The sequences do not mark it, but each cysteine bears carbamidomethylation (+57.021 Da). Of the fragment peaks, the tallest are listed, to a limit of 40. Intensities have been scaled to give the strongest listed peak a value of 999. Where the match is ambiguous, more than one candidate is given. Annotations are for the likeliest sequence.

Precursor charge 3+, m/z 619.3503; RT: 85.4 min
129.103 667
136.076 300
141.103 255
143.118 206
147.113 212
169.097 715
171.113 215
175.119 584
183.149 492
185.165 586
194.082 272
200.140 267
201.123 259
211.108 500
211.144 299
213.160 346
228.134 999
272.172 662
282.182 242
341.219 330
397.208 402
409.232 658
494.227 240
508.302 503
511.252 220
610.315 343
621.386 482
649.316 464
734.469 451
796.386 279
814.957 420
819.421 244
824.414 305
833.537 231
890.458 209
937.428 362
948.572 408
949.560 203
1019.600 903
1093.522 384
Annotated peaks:
- y1+, 175.119
- y2+, 272.172
- y3+, 409.232
- y4+, 508.302
- y5+, 621.386
- y6+, 734.469
- y7+, 833.537
- y8+, 948.572
- y9+, 1019.600
- y15++, 814.957
- b2+, 228.134
- b2-NH3+, 211.108
- a2+, 200.140
- PA-CO internal, 141.103
- VA-CO internal, 143.118
- PA internal, 169.097
- VA internal, 171.113
- VL-CO internal, 185.165
- VL internal, 213.160
- PAL internal, 282.182
- PALD internal, 397.208
- PALDN internal, 511.252
Matches: {"VQPALDNVADVLLVHPR": "very high, 99%"}
Formula: C83H138N24O24
Monoisotopic mass: 1855.0316 Da
Precursor error: -1.4 ppm
Protein match: OmpA family protein (MXAN_7397, Q1CVR9)
Position in protein: 255-271
Species: Myxococcus xanthus
Precursor neutral mass: 1855.029 Da

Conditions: Organism: Myxococcus xanthus DK 1622. Conditions of this sample: strain: DK1622 derivative. The digestion used trypsin. MS/MS acquired on Q Exactive.